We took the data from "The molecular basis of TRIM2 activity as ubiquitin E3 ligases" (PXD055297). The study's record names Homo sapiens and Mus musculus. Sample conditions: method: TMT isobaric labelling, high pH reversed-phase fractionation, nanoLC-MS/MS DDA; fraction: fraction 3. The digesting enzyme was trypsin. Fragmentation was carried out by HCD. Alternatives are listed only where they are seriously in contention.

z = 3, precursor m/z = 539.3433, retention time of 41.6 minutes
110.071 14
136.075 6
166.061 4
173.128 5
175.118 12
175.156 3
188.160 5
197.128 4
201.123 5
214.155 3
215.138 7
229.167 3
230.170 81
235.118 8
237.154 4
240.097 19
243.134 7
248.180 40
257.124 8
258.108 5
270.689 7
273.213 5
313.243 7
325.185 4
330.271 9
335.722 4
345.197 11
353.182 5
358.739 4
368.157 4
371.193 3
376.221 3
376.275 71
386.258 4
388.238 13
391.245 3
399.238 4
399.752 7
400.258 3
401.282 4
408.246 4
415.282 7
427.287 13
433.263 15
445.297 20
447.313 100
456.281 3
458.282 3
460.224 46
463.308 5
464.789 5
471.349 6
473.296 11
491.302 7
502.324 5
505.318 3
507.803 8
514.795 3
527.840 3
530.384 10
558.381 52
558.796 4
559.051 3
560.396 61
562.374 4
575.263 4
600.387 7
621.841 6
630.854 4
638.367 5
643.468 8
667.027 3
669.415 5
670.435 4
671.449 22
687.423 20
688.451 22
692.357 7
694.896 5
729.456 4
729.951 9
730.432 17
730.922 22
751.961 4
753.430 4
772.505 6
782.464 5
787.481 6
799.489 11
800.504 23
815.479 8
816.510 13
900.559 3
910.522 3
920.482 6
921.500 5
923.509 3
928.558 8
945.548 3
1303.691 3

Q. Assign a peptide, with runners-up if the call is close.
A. ISK[TMT6plex]LEQQLAK[TMT6plex]
Confidence in the match: very strong, 99%

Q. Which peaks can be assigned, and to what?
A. y2 (447.313), tag ion (230.170), y1 (376.275), y3 (560.396), b3 (558.381), b5 (800.504), y4 (688.451), internal-SK[TMT6plex]LE (687.423), y5 (816.510), y5-NH3 (799.489), a3 (530.384), b6 (928.558), b3-H2O 2+ (270.689), internal-K[TMT6plex]LE (600.387), a5 (772.505), internal-LEQ-H2O (353.182), b6 2+ (464.789), b2 (201.123), a2 (173.128), y9 2+ (751.961), internal-LEQ (371.193), y6 (945.548)

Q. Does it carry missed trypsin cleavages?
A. Number missed: 1, directly after K3.

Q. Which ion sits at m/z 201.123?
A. m/z 201.123, ion b2, the first 2 residues (IS), charge 1+.

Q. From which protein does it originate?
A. Coronin-1C (Coro1c, Q9WUM4, Mus musculus), residues 462 to 471.